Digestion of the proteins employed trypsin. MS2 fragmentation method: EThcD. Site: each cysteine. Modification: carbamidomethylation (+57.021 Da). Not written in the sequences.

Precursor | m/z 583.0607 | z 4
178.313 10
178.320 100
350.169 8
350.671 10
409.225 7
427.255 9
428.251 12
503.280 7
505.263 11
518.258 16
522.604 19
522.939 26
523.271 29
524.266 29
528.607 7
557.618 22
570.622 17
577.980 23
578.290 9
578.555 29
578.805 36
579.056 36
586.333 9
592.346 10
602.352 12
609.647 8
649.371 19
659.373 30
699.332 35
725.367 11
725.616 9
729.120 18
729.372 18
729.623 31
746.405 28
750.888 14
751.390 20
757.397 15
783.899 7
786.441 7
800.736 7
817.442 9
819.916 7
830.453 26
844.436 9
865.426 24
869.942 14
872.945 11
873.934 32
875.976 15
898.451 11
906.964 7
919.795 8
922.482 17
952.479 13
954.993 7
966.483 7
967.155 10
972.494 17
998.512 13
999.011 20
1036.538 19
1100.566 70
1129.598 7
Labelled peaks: 503.280 [y4]; 602.352 [y5 +V]; 659.373 [y6 +G]; 746.405 [y7 +S]; 817.442 [y8 +A]; 409.225 [y8++]; 586.333 [z5]; 750.888 [z15++]; 869.942 [z17++ +TH]; 898.451 [z18++ +G]; 954.993 [z19++ +I]; 998.512 [z20++ +S]; 592.346 [c6]; 830.453 [c8 +TH]; 1129.598 [c11 +DIA]; 844.436 [c17++]; 872.945 [c18++ +G]; 922.482 [c19++ +V]; 1036.538 [c21++ +EV]; 1100.566 [c22++ +Q]; 729.372 [y7-NH3]; 578.555 [parent-H2O++++]; 578.805 [parent-NH3++++]; 579.056 [parent-NH3++++ M+1]; 751.390 [z15++ M+1]; 999.011 [z20++ M+1]
Putative peptide: LFGSIGTHDIADALTASGVEVQK
Probability correct: 0.90
PTMs: none
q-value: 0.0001
Neutral mass: 2328.214 Da
Residues the ladder does not order: L1-G3, T7-H8, D9-A11, D12-T15, E20-V21